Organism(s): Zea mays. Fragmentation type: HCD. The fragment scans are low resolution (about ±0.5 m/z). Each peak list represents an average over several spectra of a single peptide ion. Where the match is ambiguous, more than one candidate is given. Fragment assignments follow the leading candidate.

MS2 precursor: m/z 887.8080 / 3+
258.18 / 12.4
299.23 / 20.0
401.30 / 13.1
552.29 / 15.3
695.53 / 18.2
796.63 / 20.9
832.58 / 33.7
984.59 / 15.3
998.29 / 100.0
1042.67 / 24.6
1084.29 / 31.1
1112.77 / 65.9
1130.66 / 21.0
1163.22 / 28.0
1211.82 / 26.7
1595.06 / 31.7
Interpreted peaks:
998.29: y21^2+
1112.77: y11
1595.06: y17
1084.29: y23^2+
1163.22: y25^2+
1211.82: y12
984.59: y9
258.18: y2-H2O
Sequence: PAPAASTASPESPASGAVAGKPTVLVAEK
How sure: good, 90%
Mods: none | Molecular formula: C116H193N31O40 | Monoisotopic mass: 2660.4021 Da | Share of listed intensity explained: 65% | Bond coverage: 7 of 28 | Residues whose order the peaks leave open: P1-A4, A5-S6, T7-A8, S9-S12, P13-A17, A19-G20, K21-K29